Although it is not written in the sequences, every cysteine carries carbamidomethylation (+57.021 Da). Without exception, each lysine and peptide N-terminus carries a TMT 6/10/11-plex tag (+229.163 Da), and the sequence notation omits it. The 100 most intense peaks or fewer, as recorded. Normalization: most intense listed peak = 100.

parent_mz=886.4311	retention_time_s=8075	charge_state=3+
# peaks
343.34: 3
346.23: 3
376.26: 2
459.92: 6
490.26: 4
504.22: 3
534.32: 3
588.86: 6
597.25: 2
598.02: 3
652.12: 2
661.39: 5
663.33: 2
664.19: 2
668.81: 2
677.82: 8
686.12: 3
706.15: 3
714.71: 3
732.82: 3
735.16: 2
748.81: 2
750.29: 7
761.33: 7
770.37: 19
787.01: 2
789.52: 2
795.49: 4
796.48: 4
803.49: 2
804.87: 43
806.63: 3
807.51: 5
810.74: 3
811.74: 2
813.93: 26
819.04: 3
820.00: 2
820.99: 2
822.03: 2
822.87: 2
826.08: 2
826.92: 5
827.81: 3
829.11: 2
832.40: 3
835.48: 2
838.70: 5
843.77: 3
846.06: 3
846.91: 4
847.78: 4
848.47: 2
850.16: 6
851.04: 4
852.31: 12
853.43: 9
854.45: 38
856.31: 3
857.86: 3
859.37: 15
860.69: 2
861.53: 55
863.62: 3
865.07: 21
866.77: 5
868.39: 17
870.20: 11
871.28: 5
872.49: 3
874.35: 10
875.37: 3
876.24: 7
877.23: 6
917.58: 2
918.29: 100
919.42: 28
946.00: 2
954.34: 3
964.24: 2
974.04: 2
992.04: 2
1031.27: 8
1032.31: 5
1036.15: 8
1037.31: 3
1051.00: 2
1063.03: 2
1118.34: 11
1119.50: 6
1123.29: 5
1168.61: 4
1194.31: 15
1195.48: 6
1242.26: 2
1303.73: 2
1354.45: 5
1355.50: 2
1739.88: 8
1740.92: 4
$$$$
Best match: LFGNSGACSACGQSIPASELVM(ox)R, 0.99
Formula: C107[13C]4H182N31[15N]O37S3; Theoretical neutral mass: 2656.2610 Da; Share of listed intensity explained: 53%; From protein: LIM domain transcription factor LMO4 (LMO4, P61968); Taxon: Homo sapiens
Peaks accounted for: 750.29 y6, 918.29 y8, 1031.27 y9, 1118.34 y10, 652.12 y12^2, 876.24 b7, 1036.15 b8, 1123.29 b9, 1194.31 b10, 1354.45 b11, 770.37 b13^2, 813.93 b14^2, 870.20 b15^2, 859.37 b7-NH3, 804.87 b14-H2O^2, 861.53 b15-H2O^2, 919.42 y8 iso1, 1032.31 y9 iso1, 1037.31 b8 iso1, 1119.50 y10 iso1, 1195.48 b10 iso1, 1355.50 b11 iso1

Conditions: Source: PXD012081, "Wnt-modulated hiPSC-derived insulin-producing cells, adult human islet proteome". The sample originates from Homo sapiens. The sample: run type: fraction series; material: hiPSC-derived pancreatic endocrine cells and adult pancreatic islets (mixed in TMT pool); extract: basic pH reversed-phase peptide fraction. Protease: trypsin. MS/MS on Orbitrap Fusion, fragmentation by CID. Fragment masses are of low resolution, good to about 0.5 m/z.